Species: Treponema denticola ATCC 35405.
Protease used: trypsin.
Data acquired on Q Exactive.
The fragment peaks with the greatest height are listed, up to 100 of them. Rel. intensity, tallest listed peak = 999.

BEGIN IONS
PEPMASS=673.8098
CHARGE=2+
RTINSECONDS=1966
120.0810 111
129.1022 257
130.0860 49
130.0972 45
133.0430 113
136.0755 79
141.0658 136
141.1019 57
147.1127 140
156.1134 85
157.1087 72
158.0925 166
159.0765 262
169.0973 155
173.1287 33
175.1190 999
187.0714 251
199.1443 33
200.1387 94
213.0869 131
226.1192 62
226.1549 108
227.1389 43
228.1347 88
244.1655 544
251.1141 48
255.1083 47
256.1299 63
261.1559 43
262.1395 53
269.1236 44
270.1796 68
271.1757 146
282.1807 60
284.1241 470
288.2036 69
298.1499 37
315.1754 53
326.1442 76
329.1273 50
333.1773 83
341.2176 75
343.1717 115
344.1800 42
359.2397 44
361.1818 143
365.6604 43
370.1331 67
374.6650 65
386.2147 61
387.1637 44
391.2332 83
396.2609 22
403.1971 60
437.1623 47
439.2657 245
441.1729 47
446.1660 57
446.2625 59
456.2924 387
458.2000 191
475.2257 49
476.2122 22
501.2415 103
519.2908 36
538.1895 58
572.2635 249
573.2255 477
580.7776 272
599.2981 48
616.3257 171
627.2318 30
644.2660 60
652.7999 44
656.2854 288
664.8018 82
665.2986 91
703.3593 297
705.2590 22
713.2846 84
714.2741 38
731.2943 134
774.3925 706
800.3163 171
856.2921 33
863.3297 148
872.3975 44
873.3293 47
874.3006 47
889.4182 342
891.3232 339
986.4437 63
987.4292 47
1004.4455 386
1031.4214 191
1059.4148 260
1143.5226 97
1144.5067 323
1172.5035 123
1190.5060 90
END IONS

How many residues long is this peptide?
Residues: 12.

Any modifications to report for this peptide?
Modified: yes (carbamidomethylation on C8).

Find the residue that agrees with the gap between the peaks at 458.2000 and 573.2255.
The match is aspartate (D): gap 115.0255, residue mass 115.0269.

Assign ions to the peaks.
175.1190  y1
288.2036  y2
359.2397  y3
456.2924  y4
616.3257  y5
703.3593  y6
774.3925  y7
889.4182  y8
1004.4455  y9
580.7776  y10++
187.0714  b2
343.1717  b3
458.2000  b4
573.2255  b5
644.2660  b6
731.2943  b7
891.3232  b8
446.1660  b8++
1059.4148  b10
1172.5035  b11
157.1087  y1-H2O
158.0925  y1-NH3
271.1757  y2-NH3
439.2657  y4-NH3
599.2981  y5-NH3
872.3975  y8-NH3
986.4437  y9-H2O
1143.5226  y10-NH3
572.2635  y10-NH3++
326.1442  b3-NH3
441.1729  b4-NH3
627.2318  b6-NH3
713.2846  b7-H2O
714.2741  b7-NH3
874.3006  b8-NH3
437.1623  b8-H2O++
159.0765  a2
315.1754  a3
863.3297  a8
1031.4214  a10
1144.5067  a11
664.8018  precursor-H2O++
665.2986  precursor-NH3++
141.1019  internal-PA-CO
169.0973  internal-PA
282.1807  internal-PAL
329.1273  internal-C(cam)PA
387.1637  internal-RDD
133.0430  imm. C(cam)

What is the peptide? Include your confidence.
- GERDDASC(cam)PALR [99%]